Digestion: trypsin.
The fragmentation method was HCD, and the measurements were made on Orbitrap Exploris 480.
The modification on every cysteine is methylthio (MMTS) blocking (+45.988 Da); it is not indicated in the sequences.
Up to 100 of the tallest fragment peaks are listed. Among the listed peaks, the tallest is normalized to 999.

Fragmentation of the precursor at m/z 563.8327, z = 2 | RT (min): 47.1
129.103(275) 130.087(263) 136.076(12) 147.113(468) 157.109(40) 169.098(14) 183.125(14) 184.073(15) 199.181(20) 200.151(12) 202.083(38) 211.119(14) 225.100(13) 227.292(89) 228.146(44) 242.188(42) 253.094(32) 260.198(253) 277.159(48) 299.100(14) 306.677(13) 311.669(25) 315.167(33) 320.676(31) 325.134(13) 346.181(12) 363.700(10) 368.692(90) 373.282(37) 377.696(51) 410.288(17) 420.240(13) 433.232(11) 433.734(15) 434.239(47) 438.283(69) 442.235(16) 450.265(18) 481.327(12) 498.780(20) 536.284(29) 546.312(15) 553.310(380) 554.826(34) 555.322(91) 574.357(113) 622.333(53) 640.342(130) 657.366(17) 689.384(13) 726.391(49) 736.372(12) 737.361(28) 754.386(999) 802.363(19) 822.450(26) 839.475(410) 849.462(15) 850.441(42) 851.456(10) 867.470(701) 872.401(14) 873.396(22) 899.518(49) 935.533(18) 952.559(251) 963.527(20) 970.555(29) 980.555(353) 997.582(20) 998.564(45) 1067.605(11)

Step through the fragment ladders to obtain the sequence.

The precursor, m/z 563.8327 with charge state 2+, has neutral mass 1125.651 Da.

In the y series, reading runs from the C-terminus and begins at water plus a proton (19.018):
y1 147.113: +128.095 = K
y2 260.198: +113.085 = L/I
y3 373.282: +113.084 = L/I
y5 574.357: +201.075 = a gap, perhaps N + S
y6 689.384: +115.027 = D
y8 899.518: +210.134 = a gap, perhaps L/I + P
y9 970.555: +71.037 = A
From the last y ion up to MH+: 156.10 = R

Reading from the N-terminal end, the b series starts at a proton (1.007):
b2 228.146: +227.139 = a gap, perhaps A + R, or L/I + N, or Q + V
b4 438.283: +210.137 = a gap, perhaps L/I + P
b5 553.310: +115.027 = D
b6 640.342: +87.032 = S
b7 754.386: +114.044 = N
b8 867.470: +113.084 = L/I
b9 980.555: +113.085 = L/I
MH+ minus water minus the last b ion: 128.09 = K

Result: RA[210.137]DSNLLK, incomplete where a mass is shown. I and L are not distinguished.

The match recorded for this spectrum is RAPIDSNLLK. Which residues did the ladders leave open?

210.137 Da is PI, whose residues add up to 210.137.
The whole peptide comes to 1125.651 Da, against 1125.651 measured.

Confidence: secure, 99%
Fragment ions: 147.113 -> y(1)+; 260.198 -> y(2)+; 373.282 -> y(3)+; 574.357 -> y(5)+; 689.384 -> y(6)+; 899.518 -> y(8)+; 450.265 -> y(8)++; 970.555 -> y(9)+; 228.146 -> b(2)+; 438.283 -> b(4)+; 553.310 -> b(5)+; 277.159 -> b(5)++; 640.342 -> b(6)+; 320.676 -> b(6)++; 754.386 -> b(7)+; 377.696 -> b(7)++; 867.470 -> b(8)+; 434.239 -> b(8)++; 980.555 -> b(9)+; 129.103 -> y(1)-H2O+; 130.087 -> y(1)-NH3+; 242.188 -> y(2)-H2O+; 211.119 -> b(2)-NH3+; 536.284 -> b(5)-NH3+; 622.333 -> b(6)-H2O+; 311.669 -> b(6)-H2O++; 736.372 -> b(7)-H2O+; 737.361 -> b(7)-NH3+; 368.692 -> b(7)-H2O++; 849.462 -> b(8)-H2O+; 850.441 -> b(8)-NH3+; 963.527 -> b(9)-NH3+; 200.151 -> a(2)+; 410.288 -> a(4)+; 726.391 -> a(7)+; 839.475 -> a(8)+; 952.559 -> a(9)+; 554.826 -> p-H2O++; 555.322 -> p-NH3++; 169.098 -> int. AP; 184.073 -> int. SN-H2O; 202.083 -> int. SN; 315.167 -> int. SNL